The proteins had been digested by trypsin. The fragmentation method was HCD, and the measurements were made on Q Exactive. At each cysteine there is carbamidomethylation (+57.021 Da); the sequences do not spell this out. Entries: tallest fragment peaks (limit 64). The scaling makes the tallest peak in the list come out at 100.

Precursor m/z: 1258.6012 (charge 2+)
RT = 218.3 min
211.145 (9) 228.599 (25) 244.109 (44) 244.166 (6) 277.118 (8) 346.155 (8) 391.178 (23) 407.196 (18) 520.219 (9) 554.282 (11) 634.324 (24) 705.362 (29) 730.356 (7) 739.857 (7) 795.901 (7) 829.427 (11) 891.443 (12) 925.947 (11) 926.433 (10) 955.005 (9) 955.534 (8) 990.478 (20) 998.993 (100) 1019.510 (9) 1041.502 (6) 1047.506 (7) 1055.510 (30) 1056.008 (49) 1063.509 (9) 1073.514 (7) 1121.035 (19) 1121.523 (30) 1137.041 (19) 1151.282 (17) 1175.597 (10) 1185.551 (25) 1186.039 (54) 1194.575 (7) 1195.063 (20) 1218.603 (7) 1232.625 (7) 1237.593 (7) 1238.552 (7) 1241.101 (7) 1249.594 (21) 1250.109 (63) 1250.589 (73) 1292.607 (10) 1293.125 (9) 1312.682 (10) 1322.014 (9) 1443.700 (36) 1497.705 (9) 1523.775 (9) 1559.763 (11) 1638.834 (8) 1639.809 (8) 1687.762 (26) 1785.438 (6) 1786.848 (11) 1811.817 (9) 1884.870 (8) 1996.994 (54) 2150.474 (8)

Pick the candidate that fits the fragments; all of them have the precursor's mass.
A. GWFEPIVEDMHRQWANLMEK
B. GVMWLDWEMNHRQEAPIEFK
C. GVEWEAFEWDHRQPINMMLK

The answer is A.

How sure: confident
Fragment annotation: [(211.145, "internal-PI"), (244.109, "b_2"), (277.118, "internal-FE"), (391.178, "b_3"), (407.196, "y_3"), (520.219, "b_4"), (554.282, "internal-PIVED"), (634.324, "y_5"), (705.362, "y_6"), (730.356, "b_6"), (829.427, "b_7"), (891.443, "y_7"), (990.478, "y_16-NH3^2"), (998.993, "y_16^2"), (1019.510, "y_8"), (1055.510, "b_17^2"), (1056.008, "b_17^2+i"), (1063.509, "y_17^2"), (1073.514, "b_9"), (1121.035, "b_18^2"), (1137.041, "y_18^2"), (1175.597, "y_9"), (1185.551, "b_19^2"), (1249.594, "prec-H2O^2"), (1312.682, "y_10"), (1443.700, "y_11"), (1497.705, "b_12"), (1687.762, "y_13"), (1786.848, "y_14"), (1811.817, "b_14"), (1996.994, "y_16")]